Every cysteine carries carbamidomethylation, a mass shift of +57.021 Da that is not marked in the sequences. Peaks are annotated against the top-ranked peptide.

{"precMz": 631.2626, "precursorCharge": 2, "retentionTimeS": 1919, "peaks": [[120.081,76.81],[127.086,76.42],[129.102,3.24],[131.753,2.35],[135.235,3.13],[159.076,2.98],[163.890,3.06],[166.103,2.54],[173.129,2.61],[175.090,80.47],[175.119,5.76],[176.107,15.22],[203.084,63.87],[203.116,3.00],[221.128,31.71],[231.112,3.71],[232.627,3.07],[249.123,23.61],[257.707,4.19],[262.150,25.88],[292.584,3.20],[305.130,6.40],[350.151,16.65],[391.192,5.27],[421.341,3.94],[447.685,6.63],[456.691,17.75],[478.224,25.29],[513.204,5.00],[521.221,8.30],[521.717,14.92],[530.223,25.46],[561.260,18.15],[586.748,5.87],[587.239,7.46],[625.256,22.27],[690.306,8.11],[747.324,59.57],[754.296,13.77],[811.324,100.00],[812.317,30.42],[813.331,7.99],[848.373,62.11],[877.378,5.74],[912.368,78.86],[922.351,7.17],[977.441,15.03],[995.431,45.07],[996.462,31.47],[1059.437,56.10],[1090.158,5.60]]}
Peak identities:
y1 +R: 175.119
y2 +S: 262.150
y3 +E: 391.192
y4 +S: 478.224
y5 +M(ox): 625.256
y6 +E: 754.296
y7 +G: 811.324
y8 +T: 912.368
y8++: 456.691
y9 +F: 1059.437
y9++: 530.223
b2 +AM: 203.084
b3 +F: 350.151
y5-CH4SO: 561.260
y6-CH4SO: 690.306
y7-CH4SO: 747.324
y8-CH4SO: 848.373
y8-H2O++: 447.685
y9-H2O++: 521.221
a2: 175.090
TG internal: 159.076
FT-CO internal: 221.128
FT-H2O internal: 231.112
FT internal: 249.123
imm(F): 120.081
Call: AMFTGEM(ox)SESR
Confidence in the match: almost certain, 99%
Competing matches: none
Mods: oxidation on M7
Elemental formula: C50H80N14O20S2
Monoisotopic mass: 1260.5115 Da
Cleavages seen: 9 of 10
Protein: Kelch-like protein 2 (KLHL2, O95198)
Protein positions: 83-93
Protein's organism: Homo sapiens
Observed mass: 1260.511 Da

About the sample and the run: organism=Homo sapiens. Frag. method: HCD.